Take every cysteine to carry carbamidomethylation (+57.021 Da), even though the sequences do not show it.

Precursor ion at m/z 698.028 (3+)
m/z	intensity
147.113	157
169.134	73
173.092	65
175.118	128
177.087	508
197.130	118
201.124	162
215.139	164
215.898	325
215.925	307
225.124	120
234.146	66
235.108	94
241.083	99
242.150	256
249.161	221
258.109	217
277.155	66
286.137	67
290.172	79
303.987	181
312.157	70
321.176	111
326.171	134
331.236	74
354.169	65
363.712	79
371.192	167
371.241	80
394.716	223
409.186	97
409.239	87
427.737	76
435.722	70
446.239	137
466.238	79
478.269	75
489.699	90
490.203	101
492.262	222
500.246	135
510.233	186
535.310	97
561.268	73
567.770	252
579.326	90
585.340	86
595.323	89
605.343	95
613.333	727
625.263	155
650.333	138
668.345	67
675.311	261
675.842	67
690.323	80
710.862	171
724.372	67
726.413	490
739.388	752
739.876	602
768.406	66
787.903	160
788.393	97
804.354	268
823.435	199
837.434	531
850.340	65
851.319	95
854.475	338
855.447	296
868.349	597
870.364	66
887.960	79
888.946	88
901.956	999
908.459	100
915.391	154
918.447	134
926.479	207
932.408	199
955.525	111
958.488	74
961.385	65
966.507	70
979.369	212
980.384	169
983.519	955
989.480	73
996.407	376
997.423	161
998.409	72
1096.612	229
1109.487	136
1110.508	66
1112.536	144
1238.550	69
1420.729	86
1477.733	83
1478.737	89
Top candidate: TAGVHLIREQDEAGPVEISA (90%)
Modifications: none
Elemental formula: C89H146N26O32
Explained intensity: 17%
Bonds covered: 9 of 19
Organism: Bos taurus
Neutral mass: 2091.062 Da
Residues the ladder does not order: T1-A2, G3-H5, I7-A13, S19-A20
Fragment ions: 901.956 [b17²⁺]; 837.434 [b16²⁺]; 177.087 [y2]; 710.862 [b13²⁺]; 787.903 [b15²⁺]; 579.326 [b6]; 1478.737 [b14+i]; 1420.729 [b13]; 1477.733 [b14]; 290.172 [y3]; 466.238 [b5]; 958.488 [b18²⁺]; 173.092 [b2]
Further peaks fit a co-eluting peptide: ERDVILQELQENDTSM(ox)R [z=3] - 175.118 [y1]; 409.186 [y3]; 500.246 [b4]; 510.233 [y4]; 613.333 [b5]; 625.263 [y5]; 726.413 [b6]; 854.475 [b7]; 868.349 [y7]; 983.519 [b8]; 996.407 [y8]; 1109.487 [y9]

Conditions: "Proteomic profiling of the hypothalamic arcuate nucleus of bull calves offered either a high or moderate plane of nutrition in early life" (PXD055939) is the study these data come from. Sample source (organism): Bos taurus. Sample details: material: hypothalamic arcuate nucleus. Peptides were produced with trypsin as the protease. Fragment spectra were generated by HCD and measured on Q Exactive HF.